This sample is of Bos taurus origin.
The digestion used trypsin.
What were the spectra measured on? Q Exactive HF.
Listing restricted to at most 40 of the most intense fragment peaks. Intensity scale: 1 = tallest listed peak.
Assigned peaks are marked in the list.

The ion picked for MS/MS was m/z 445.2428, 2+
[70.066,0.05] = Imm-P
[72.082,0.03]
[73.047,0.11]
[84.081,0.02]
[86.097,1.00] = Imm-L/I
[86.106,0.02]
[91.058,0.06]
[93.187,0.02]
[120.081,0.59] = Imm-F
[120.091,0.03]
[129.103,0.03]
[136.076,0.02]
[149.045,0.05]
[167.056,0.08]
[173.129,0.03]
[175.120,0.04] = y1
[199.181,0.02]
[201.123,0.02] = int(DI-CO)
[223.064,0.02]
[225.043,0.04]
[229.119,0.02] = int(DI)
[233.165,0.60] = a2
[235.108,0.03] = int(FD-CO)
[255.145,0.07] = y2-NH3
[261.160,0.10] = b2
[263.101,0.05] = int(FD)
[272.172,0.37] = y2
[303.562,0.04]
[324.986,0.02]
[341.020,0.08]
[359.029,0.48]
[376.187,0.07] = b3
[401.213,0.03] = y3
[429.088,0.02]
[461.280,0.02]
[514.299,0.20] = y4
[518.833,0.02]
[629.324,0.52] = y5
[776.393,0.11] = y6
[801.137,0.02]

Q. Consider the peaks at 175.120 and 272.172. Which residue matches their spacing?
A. Between the peaks lies a gap of 97.052, matching proline (P), for which the residue mass is 97.053.

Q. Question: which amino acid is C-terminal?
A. Residue: arginine (R).

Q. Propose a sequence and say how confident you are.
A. LFDIEPR
Match confidence: firm, 99%

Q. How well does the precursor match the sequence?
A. Taking 445.2425 as the calculated m/z, the error equals +0.6 ppm.

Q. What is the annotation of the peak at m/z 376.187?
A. The peak at m/z 376.187 comes from b3, that is, the first 3 residues (LFD), charge 1+.

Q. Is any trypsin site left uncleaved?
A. Count: 0.

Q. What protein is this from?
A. Lambda-crystallin homolog (CRYL1, Q8SPX7), residues 37 to 43.